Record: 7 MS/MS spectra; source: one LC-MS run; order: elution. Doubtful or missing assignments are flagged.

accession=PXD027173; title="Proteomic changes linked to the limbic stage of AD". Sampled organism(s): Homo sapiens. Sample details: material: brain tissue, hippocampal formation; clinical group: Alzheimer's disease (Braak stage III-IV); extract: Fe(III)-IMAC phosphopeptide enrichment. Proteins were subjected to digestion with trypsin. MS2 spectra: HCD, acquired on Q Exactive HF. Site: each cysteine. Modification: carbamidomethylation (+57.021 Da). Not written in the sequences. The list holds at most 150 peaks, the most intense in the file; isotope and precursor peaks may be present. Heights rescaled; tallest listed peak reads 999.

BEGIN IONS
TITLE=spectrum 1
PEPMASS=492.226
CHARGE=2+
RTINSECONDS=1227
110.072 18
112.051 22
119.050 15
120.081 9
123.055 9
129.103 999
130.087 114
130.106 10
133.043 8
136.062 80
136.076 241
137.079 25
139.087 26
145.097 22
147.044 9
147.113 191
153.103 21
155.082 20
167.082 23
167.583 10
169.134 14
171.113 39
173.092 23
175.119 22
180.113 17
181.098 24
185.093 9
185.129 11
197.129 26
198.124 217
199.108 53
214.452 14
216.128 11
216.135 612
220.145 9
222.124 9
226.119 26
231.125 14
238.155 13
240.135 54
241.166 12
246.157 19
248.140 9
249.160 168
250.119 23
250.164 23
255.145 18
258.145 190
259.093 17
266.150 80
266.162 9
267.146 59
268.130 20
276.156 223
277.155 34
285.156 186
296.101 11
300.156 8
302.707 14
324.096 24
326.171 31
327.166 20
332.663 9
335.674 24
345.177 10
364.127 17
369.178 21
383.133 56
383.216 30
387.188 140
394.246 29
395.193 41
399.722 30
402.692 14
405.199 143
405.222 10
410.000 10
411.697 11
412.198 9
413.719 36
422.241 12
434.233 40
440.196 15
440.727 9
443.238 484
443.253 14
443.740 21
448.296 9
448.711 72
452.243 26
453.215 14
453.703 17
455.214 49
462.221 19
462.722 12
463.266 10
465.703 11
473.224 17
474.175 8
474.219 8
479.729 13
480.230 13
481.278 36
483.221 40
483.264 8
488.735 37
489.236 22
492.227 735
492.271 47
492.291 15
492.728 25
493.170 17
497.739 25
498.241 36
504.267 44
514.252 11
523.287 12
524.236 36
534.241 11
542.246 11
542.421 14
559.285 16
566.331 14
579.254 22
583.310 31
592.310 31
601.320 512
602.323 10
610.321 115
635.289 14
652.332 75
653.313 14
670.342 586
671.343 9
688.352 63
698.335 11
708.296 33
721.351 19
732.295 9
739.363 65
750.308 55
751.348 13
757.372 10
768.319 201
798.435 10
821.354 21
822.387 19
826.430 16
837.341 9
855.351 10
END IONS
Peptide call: SKS(ph)PVEEK
Confidence in the match: near certain
Alternative assignments: none close
Monoisotopic mass: 982.4372 Da
Protein's organism: Homo sapiens
Measured neutral mass: 982.437 Da
Annotation: y(1)-H2O = 129.103; precursor(2+) = 492.227; b(2) = 216.135; y(6)-H3PO4 = 670.342; y(5) = 601.320; precursor-H3PO4(2+) = 443.238; y(2) = 276.156; b(2)-H2O = 198.124; y(6) = 768.319; y(1) = 147.113; y(2)-H2O = 258.145; b(3)-H3PO4 = 285.156; y(3) = 405.199; y(3)-H2O = 387.188; b(6)-H3PO4 = 610.321; y(1)-NH3 = 130.087; y(7)(2+) = 448.711; b(7)-H3PO4 = 739.363; b(3) = 383.133; y(6)-H2O = 750.308; b(2)-NH3 = 199.108; internal PVEE = 455.214; y(4) = 504.267; precursor-H2O(2+) = 483.221; b(5)-H3PO4 = 481.278; b(6) = 708.296; y(5)-H2O = 583.310; internal PVE = 326.171; y(7)-H3PO4(2+) = 399.722; internal PV = 197.129; precursor(2+)+i = 492.728; y(6)-H3PO4(2+) = 335.674; b(5) = 579.254; precursor-H3PO4(2+)+i = 443.740; internal S(ph)PV = 364.127; internal S(ph)PVE = 493.170; internal EE = 259.093; y(7)-NH3(2+) = 440.196; internal PV-CO = 169.134; internal KS(ph) = 296.101; y(7)-H3PO4 = 798.435; y(5)+i = 602.323; y(1)-H2O+i = 130.106; b(7) = 837.341; y(6)-H3PO4+i = 671.343

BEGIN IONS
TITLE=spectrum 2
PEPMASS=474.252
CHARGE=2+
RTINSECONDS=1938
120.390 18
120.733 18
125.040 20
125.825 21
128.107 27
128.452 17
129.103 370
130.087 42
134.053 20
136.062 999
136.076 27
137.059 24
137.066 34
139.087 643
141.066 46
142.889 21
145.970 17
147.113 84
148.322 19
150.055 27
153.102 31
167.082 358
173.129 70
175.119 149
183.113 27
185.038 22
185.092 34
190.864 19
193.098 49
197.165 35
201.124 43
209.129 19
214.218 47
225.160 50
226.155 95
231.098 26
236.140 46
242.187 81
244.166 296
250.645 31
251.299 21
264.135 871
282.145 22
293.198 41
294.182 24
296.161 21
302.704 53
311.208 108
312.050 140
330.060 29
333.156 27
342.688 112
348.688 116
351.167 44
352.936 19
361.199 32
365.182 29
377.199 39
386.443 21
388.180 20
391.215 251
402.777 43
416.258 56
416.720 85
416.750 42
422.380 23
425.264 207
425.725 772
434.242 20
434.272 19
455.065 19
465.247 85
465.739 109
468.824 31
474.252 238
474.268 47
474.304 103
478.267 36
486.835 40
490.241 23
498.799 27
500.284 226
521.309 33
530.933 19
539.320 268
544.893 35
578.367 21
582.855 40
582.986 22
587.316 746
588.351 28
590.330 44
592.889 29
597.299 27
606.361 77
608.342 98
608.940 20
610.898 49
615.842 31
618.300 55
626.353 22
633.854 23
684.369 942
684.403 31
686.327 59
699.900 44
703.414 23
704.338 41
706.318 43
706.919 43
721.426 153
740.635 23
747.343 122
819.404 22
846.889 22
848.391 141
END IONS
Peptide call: KIS(ph)PPTPK
Confidence in the match: near certain
Alternative assignments: none close
Monoisotopic mass: 946.4889 Da
Protein's organism: Homo sapiens
Measured neutral mass: 946.489 Da
Annotation: y(1)-H2O = 129.103; y(2) = 244.166; y(5) = 539.320; precursor(2+) = 474.252; precursor-H3PO4(2+) = 425.264; y(7)-H3PO4 = 721.426; precursor-NH3(2+) = 465.739; b(3)-H3PO4 = 311.208; y(6)-H3PO4 = 608.342; y(2)-H2O = 226.155; precursor-H2O(2+) = 465.247; y(1) = 147.113; b(2) = 242.187; b(6)-H3PO4 = 606.361; b(6)-H2O = 686.327; b(2)-NH3 = 225.160; y(6) = 706.318; y(1)-NH3 = 130.087; b(6) = 704.338; y(5)-H2O = 521.309; b(7)-H3PO4 = 703.414; y(7) = 819.404

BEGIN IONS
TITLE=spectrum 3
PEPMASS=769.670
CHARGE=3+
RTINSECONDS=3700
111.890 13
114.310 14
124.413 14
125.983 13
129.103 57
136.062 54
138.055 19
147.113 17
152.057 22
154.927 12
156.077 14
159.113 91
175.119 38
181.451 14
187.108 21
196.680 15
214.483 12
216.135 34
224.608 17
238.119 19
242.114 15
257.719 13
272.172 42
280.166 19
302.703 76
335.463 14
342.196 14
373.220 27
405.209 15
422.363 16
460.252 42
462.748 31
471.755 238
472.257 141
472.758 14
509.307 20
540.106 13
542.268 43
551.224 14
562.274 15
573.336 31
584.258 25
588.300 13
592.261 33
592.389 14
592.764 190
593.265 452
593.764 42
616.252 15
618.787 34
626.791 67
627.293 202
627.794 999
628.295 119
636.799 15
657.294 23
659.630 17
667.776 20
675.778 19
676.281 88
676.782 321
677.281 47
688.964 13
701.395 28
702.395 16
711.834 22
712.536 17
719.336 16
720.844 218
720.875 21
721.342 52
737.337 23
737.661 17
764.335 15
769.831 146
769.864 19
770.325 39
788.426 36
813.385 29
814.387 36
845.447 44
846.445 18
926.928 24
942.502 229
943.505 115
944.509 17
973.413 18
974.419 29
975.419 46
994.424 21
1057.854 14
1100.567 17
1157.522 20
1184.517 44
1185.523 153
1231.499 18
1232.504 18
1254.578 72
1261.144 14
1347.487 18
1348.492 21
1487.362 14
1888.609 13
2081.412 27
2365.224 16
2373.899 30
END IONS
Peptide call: SKS(ph)PAS(ph)TSSVN(deam)GTPGSQLSTPR
Confidence in the match: very likely
Alternative assignments: none close
Monoisotopic mass: 2305.9829 Da
Protein's organism: Homo sapiens
Measured neutral mass: 2305.988 Da
Annotation: y(9)(2+) = 471.755; y(9) = 942.502; y(9)(2+)+i = 472.257; y(9)+i = 943.505; y(8) = 845.447; y(2) = 272.172; y(4) = 460.252; y(1) = 175.119; y(7) = 788.426; b(2) = 216.135; y(5) = 573.336; y(9)-H2O(2+) = 462.748; y(6) = 701.395; y(3) = 373.220; b(10)-H3PO4 = 994.424; b(13)-H2O+i = 1348.492; y(8)+i = 846.445; b(13)-H2O = 1347.487; y(9)+2i = 944.509; y(11) = 1100.567; y(6)+i = 702.395; b(5) = 551.224; y(9)(2+)+2i = 472.758; y(6)-H2O(2+) = 342.196

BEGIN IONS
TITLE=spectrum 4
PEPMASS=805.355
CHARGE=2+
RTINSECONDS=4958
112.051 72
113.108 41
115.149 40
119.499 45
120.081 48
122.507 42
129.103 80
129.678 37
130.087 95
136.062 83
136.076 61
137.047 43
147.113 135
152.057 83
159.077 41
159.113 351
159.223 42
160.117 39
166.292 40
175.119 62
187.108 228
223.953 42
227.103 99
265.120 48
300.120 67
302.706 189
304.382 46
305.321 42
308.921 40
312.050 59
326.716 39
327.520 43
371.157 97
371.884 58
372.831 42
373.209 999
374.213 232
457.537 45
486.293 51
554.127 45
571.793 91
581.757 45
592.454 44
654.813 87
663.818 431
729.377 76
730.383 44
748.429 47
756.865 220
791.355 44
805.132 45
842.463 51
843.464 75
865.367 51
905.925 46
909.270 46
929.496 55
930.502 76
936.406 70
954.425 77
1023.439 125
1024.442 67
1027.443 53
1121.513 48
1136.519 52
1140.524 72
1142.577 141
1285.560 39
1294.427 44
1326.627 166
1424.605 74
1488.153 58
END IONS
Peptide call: SVDS(ph)PDSLENIPEK
Confidence in the match: near certain
Alternative assignments: none close
Monoisotopic mass: 1608.6920 Da
Protein's organism: Homo sapiens
Measured neutral mass: 1608.695 Da
Annotation: y(3) = 373.209; a(2) = 159.113; y(3)+i = 374.213; b(2) = 187.108; y(1) = 147.113; b(4)-H3PO4 = 371.157; y(1)-NH3 = 130.087; y(1)-H2O = 129.103; y(6) = 729.377; internal PDS = 300.120; y(8) = 929.496; y(7) = 842.463; y(4) = 486.293; y(6)+i = 730.383; a(2)+i = 160.117

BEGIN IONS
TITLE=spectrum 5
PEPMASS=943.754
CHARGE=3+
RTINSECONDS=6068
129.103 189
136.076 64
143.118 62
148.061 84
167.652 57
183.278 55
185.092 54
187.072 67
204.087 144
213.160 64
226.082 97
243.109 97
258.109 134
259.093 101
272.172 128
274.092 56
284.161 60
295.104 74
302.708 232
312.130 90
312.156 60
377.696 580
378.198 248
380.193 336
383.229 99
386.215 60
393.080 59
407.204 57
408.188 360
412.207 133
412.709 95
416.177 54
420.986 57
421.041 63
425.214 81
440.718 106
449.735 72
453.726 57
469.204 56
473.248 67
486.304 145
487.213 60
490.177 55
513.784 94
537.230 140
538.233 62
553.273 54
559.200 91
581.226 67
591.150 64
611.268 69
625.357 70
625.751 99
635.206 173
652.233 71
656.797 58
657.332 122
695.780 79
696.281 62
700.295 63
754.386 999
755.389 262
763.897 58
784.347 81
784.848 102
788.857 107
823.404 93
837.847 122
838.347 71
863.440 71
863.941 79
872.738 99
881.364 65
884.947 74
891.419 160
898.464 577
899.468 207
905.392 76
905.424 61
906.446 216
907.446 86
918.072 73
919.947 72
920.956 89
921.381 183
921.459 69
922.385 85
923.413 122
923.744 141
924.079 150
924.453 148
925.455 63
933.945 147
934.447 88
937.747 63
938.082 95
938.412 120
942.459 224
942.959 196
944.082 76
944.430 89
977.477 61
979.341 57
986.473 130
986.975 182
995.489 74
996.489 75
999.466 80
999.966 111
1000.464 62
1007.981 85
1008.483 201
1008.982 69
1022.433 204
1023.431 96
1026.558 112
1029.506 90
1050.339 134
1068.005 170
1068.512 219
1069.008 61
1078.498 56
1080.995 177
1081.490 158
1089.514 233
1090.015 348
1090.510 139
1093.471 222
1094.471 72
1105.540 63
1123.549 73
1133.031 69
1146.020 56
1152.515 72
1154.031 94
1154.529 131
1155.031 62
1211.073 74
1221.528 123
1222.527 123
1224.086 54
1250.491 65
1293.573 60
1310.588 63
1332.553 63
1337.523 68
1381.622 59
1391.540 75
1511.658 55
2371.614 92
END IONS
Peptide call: QNS(ph)LEYMDQN(deam)DDRLKPEADTLPR
Confidence in the match: toss-up
Alternative assignments: QNS(ph)LEYMDQ(deam)NDDRLKPEADTLPR (long shot)
Protein's organism: Homo sapiens
Measured neutral mass: 2828.240 Da
Annotation for the leading candidate: y(8) = 898.464; y(18)(2+)+i = 1090.015; y(18)(2+) = 1089.514; y(8)+i = 899.468; y(17)(2+)+i = 1008.483; y(18)-NH3(2+) = 1080.995; b(5)-NH3 = 635.206; y(18)-NH3(2+)+i = 1081.490; y(16)-NH3(2+) = 933.945; y(4) = 486.304; y(18)(2+)+2i = 1090.510; y(19)(2+)+i = 1154.529; y(2) = 272.172; precursor-H2O(3+)+2i = 938.412; y(9) = 1026.558; y(17)-NH3(2+)+i = 999.966; b(2)-NH3 = 226.082; b(2) = 243.109; precursor-H2O(3+)+i = 938.082; y(9)(2+) = 513.784; y(19)(2+) = 1154.031; b(3)-H3PO4 = 312.130; y(16)-NH3(2+)+i = 934.447; y(17)(2+) = 1007.981; b(4)-H3PO4 = 425.214; y(17)-NH3(2+) = 999.466; y(15)(2+) = 884.947; y(8)(2+) = 449.735; b(5) = 652.233; y(17)(2+)+2i = 1008.982; imm. Y = 136.076; precursor-H2O(3+) = 937.747; y(19)(2+)+2i = 1155.031; y(17)-NH3(2+)+2i = 1000.464; b(3)-NH3 = 393.080

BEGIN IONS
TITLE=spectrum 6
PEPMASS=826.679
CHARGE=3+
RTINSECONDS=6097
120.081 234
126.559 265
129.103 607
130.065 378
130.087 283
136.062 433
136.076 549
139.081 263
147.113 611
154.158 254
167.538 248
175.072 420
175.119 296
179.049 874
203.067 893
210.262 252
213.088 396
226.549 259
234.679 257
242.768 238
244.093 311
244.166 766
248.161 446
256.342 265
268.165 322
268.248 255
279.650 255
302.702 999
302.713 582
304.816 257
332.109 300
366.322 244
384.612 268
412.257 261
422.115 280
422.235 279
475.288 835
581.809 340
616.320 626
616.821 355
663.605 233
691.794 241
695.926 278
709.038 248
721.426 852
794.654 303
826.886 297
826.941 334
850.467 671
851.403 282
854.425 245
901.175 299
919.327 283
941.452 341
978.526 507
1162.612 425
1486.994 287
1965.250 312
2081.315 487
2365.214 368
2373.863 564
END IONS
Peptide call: SDETNNEETES(ph)PSQEFVNITK
Confidence in the match: very likely
Alternative assignments: none close
Monoisotopic mass: 2477.0119 Da
Protein's organism: Homo sapiens
Measured neutral mass: 2477.015 Da
Annotation: b(2) = 203.067; y(6) = 721.426; y(4) = 475.288; y(7) = 850.467; y(11)-H3PO4(2+) = 616.320; y(1) = 147.113; y(1)-H2O = 129.103; y(8) = 978.526; y(2) = 248.161; y(10) = 1162.612; a(2) = 175.072; y(11)-H3PO4(2+)+i = 616.821; y(10)(2+) = 581.809; b(3) = 332.109; y(1)-NH3 = 130.087; b(8) = 919.327; imm. F = 120.081

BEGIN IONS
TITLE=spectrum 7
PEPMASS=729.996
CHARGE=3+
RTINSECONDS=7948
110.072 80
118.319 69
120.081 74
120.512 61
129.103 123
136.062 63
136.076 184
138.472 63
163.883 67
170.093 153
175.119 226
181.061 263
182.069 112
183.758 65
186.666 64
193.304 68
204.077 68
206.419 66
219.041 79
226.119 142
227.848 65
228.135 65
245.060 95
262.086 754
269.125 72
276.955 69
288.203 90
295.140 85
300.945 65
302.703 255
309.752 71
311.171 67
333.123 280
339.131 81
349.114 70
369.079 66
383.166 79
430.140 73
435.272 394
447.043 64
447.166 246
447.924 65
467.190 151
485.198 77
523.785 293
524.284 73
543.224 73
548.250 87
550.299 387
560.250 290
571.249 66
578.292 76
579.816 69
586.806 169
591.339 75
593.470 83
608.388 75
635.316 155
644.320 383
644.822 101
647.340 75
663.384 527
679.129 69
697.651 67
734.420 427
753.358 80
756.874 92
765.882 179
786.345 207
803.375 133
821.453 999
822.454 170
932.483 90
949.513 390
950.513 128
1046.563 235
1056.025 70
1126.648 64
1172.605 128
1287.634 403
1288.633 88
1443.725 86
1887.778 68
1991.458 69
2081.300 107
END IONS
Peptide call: NM(ox)ANLSGVN(deam)GS(ph)PQSALDFIR
Confidence in the match: very likely
Alternative assignments: none close
Monoisotopic mass: 2186.9667 Da
Protein's organism: Homo sapiens
Measured neutral mass: 2186.966 Da
Annotation: y(7) = 821.453; b(2) = 262.086; y(5) = 663.384; y(6) = 734.420; y(12)-H3PO4 = 1287.634; y(3) = 435.272; y(8) = 949.513; y(4) = 550.299; y(12)-H3PO4(2+) = 644.320; y(9)(2+) = 523.785; b(5) = 560.250; b(3) = 333.123; b(4) = 447.166; y(9) = 1046.563; y(1) = 175.119; b(8)-NH3 = 786.345; y(15)-H3PO4(2+) = 765.882; y(7)+i = 822.454; y(11)-H3PO4(2+) = 586.806; internal PQ = 226.119; b(8) = 803.375; y(11)-H3PO4 = 1172.605; y(8)+i = 950.513; y(12)-H3PO4(2+)+i = 644.822; b(2)-NH3 = 245.060; y(2) = 288.203; y(8)-NH3 = 932.483; y(12)-H3PO4+i = 1288.633; y(14)-H3PO4 = 1443.725; b(4)-CH4SO = 383.166; imm. F = 120.081; b(5)-NH3 = 543.224; y(9)(2+)+i = 524.284; b(4)-NH3 = 430.140; b(3)-CH4SO = 269.125; internal NL = 228.135